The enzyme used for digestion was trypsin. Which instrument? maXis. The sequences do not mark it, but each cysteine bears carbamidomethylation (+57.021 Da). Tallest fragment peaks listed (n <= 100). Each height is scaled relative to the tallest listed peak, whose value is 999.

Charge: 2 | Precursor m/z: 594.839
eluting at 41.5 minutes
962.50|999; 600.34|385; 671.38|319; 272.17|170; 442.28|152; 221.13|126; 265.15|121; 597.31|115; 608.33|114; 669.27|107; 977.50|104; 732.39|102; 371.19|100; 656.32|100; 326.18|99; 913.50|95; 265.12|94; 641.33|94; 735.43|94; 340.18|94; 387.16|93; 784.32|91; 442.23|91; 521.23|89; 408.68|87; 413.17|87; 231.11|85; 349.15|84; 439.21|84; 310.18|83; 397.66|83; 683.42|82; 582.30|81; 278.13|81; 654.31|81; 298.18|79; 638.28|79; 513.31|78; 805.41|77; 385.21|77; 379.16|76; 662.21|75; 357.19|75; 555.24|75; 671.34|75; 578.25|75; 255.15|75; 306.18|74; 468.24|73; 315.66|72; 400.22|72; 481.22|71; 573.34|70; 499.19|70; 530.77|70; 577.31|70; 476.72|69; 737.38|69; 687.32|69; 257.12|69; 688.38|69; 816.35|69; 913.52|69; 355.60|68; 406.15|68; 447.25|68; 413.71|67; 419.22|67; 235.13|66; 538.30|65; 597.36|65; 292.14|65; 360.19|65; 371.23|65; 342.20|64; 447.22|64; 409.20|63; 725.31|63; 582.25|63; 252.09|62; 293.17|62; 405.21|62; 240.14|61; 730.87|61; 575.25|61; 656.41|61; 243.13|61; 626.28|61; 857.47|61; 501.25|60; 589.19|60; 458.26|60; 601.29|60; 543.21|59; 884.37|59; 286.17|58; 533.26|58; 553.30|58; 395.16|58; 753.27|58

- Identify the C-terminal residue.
  Arginine [R].

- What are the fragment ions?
  y2-NH3 (255.15), y2 (272.17), b4 (371.23), int LSGF (405.21), y4 (442.28), y5 (513.31), y11++ (538.30), y6 (600.34), y7 (671.38), y9-H2O (857.47), y10 (962.50)

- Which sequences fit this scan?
  ILSGFASAGLPR [confident]

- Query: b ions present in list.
  b4.